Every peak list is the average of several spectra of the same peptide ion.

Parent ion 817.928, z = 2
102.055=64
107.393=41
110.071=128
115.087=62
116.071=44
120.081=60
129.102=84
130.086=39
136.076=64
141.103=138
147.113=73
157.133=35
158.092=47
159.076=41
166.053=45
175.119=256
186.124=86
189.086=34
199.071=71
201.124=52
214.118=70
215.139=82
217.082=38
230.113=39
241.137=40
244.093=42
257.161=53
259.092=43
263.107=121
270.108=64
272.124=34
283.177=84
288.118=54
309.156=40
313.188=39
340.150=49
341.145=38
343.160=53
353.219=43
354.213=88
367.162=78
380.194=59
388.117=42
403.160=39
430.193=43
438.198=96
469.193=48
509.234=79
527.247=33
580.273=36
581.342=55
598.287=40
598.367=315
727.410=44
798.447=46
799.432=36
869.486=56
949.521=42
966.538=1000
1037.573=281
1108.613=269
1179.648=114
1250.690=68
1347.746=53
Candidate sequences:
1. ESAPAAAAPAAQ[+0.9840]PALAAR, probability 99%
PTMs: deamidation on Q12
Intensity explained: 64%
Bond coverage: 12 of 17
Protein: Dihydrolipoyllysine-residue succinyltransferase component of 2-oxoglutarate dehydrogenase complex (sucB, P0AFG6)
Location: 157-174
Species: Escherichia coli
Ion assignments: a(1) = 102.055, y(1)-NH3 = 158.092, int SA = 159.076, y(1) = 175.119, a(2) = 189.086, b(2)-H2O = 199.071, int AAA = 214.118, b(2) = 217.082, b(3)-H2O = 270.108, int AAQ[+0.9840] = 272.124, b(3) = 288.118, int PALA = 353.219, b(4)-H2O = 367.162, b(5)-H2O = 438.198, b(6)-H2O = 509.234, b(6) = 527.247, b(7)-H2O = 580.273, y(6)-NH3 = 581.342, b(7) = 598.287, y(6) = 598.367, y(7) = 727.410, y(8) = 798.447, y(9) = 869.486, y(10)-NH3 = 949.521, y(10) = 966.538, y(11) = 1037.573, y(12) = 1108.613, y(13) = 1179.648, y(14) = 1250.690, y(15) = 1347.746

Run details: The sample was taken from Escherichia coli. Fragmentation was carried out by HCD.